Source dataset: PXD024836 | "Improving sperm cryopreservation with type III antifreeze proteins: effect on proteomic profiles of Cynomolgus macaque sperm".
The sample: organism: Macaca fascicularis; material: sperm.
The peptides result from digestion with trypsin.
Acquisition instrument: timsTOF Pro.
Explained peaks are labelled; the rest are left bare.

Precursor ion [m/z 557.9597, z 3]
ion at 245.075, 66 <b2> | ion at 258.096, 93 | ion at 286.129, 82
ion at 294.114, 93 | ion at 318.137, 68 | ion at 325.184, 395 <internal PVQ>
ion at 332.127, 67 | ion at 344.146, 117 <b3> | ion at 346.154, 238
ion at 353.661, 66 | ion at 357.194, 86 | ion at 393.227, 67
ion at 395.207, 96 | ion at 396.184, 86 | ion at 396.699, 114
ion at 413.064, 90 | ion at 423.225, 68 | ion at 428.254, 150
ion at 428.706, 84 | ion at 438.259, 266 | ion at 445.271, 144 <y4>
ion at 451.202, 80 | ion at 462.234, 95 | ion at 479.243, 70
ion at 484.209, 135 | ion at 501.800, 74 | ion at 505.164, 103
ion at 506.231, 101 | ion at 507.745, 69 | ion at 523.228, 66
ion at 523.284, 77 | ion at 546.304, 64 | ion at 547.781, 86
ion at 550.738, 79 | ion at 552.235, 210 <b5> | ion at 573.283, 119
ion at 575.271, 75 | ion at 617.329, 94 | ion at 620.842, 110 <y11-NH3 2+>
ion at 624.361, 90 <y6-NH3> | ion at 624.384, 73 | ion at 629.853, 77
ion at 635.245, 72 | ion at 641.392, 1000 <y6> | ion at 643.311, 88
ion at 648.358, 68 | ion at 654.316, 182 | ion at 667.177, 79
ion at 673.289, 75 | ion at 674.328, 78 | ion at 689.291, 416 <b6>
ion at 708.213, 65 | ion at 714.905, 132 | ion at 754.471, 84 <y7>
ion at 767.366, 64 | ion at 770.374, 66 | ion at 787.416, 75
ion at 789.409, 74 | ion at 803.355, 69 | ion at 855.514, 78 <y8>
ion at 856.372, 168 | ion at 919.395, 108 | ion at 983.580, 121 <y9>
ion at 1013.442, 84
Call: DEVAHHQTIPVQIGK, 99%
Calculated mass: 1670.8740 Da
Matched intensity: 37%
Cleavages seen: 8 of 14
Measured neutral mass: 1670.857 Da
Residues the ladder does not order: D1-E2, A4-H5, P10-V11, Q12-K15